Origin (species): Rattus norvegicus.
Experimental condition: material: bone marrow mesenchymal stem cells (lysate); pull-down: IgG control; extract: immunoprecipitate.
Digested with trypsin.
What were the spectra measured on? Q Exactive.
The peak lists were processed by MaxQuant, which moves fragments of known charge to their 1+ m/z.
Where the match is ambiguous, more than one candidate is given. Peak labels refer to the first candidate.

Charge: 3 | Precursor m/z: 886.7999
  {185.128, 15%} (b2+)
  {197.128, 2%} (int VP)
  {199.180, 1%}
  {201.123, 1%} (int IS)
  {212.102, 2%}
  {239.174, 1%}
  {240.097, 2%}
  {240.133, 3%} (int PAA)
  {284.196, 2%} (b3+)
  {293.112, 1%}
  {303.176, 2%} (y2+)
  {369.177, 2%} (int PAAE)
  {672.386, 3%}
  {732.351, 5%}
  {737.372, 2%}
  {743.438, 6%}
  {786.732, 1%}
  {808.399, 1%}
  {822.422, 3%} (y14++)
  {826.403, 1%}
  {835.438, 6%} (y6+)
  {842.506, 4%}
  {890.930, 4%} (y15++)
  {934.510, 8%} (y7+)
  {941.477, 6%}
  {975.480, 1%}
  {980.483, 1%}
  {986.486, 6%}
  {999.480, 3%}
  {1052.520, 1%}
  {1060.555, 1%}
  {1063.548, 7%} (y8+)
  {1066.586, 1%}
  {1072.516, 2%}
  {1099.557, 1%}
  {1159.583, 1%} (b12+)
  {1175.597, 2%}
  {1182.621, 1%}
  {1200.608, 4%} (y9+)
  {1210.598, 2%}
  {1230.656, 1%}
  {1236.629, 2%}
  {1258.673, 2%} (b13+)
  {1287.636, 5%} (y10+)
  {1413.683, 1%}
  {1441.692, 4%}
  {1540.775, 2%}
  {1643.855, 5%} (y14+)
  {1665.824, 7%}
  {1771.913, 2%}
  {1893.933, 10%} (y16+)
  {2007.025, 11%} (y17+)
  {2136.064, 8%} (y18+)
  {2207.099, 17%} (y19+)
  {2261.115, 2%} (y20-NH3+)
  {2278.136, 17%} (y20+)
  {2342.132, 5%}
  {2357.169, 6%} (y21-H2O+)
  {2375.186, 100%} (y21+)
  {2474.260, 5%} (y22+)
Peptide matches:
1. ALVPAAELLDSGVISHEVYQQLQR and a sodium ion in place of a proton (+21.982 Da), position not fixed by the fragments - fairly high, 90%
Neutral mass: 2657.378 Da